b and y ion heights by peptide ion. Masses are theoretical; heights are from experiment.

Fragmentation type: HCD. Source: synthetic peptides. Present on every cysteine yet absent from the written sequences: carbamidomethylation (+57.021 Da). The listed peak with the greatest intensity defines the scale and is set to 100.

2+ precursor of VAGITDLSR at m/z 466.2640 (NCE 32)
171.113 32 b2
175.119 6 y1
228.134 23 b3
262.151 3 y2
296.158 1 y5++
341.218 1 b4
352.701 1 y6++
375.235 24 y3
490.262 11 y4
591.310 64 y5
704.394 8 y6
761.415 100 y7
832.452 49 y8

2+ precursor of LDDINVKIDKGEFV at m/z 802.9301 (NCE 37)
118.086 6 y1
229.118 29 b2
265.155 23 y2
344.145 100 b3
457.229 5 b4
468.263 7 y8++
571.272 8 b5
574.819 2 y10++
579.314 14 y5
670.341 6 b6
694.341 11 y6
746.388 3 y13++
798.436 5 b7
807.425 8 y7
911.520 4 b8
935.520 21 y8
1034.588 6 y9
1148.631 5 y10

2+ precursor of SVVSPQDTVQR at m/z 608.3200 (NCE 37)
175.119 14 y1
187.108 77 b2
286.176 15 b3
303.178 6 y2
373.208 4 b4
373.693 2 y6++
402.246 5 y3
422.220 46 y7++
465.736 5 y8++
503.294 34 y4
618.321 30 y5
746.379 30 y6
843.432 100 y7
913.463 4 b9
930.464 74 y8
1029.532 39 y9

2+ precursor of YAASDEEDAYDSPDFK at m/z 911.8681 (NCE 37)
147.113 21 y1
235.108 100 b2
294.181 68 y2
306.145 15 b3
409.208 13 y3
506.261 61 y4
593.293 46 y5
708.320 11 y6
871.383 16 y7
942.420 13 y8

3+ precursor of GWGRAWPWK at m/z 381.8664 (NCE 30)
147.113 35 y1
215.626 7 y3++
244.108 20 b2
333.192 20 y2
344.184 8 y5++
357.677 1 b6++
430.245 34 y3
450.746 100 y7++
457.231 4 b4
528.268 3 b5
543.785 3 y8++
687.361 3 y5
714.347 3 b6

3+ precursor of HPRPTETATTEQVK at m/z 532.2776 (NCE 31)
147.113 10 y1
196.114 1 b3++
235.119 2 b2
246.181 6 y2
295.164 1 b5++
353.193 1 y6++
359.685 4 b6++
374.240 3 y3
391.220 1 b3
410.209 7 b7++
445.728 6 b8++
496.251 4 b9++
503.282 3 y4
546.775 4 b10++
554.280 1 y10++
604.330 7 y5
611.297 10 b11++
675.326 11 b12++
680.857 2 y12++
705.378 12 y6
718.363 4 b6
724.860 2 b13++
729.383 100 y13++
776.415 5 y7
819.411 2 b7
877.463 3 y8
890.448 4 b8
991.496 1 b9
1204.606 3 y11
1221.586 2 b11
1349.644 1 b12

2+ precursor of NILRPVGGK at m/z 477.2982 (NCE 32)
147.113 13 y1
204.134 10 y2
228.134 20 b2
229.142 2 y5++
249.163 1 b4++
261.156 16 y3
341.218 2 b3
347.224 1 b6++
360.224 1 y4
363.735 8 y7++
375.735 1 b7++
404.245 1 b8++
420.277 18 y8++
457.277 14 y5
497.319 11 b4
594.372 1 b5
613.378 19 y6
693.441 10 b6
726.462 100 y7
750.462 9 b7
807.484 12 b8
839.546 5 y8

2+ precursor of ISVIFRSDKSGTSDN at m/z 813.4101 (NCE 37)
133.061 78 y1
201.123 100 b2
248.088 24 y2
300.192 43 b3
567.319 18 b10++
595.830 17 b11++
747.383 33 b14++
756.868 14 y14++
918.504 59 b8
1046.599 39 b9
1133.631 11 b10
1190.653 19 b11
1213.544 27 y11
1326.628 16 y12

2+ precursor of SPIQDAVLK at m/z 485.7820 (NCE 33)
147.113 100 y1
185.092 48 b2
260.197 32 y2
298.176 14 b3
442.266 64 y8++
545.329 33 y5
673.388 75 y6
711.367 20 b7
786.472 43 y7

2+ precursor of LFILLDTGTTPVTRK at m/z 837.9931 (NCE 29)
147.113 25 y1
261.160 85 b2
374.244 77 b3
487.328 45 b4
600.383 34 y5
651.375 34 y12++
701.430 8 y6
707.917 44 y13++
781.451 7 y14++
802.478 9 y7
859.500 33 y8
960.547 56 y9
1075.574 100 y10
1188.658 70 y11
1301.742 34 y12

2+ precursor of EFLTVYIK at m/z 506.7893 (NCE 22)
147.113 17 y1
260.197 10 y2
277.118 14 b2
312.192 2 y5++
368.734 24 y6++
390.202 2 b3
423.260 57 y3
442.268 2 y7++
491.250 1 b4
522.329 50 y4
623.376 100 y5
736.460 46 y6
753.382 1 b6
883.529 2 y7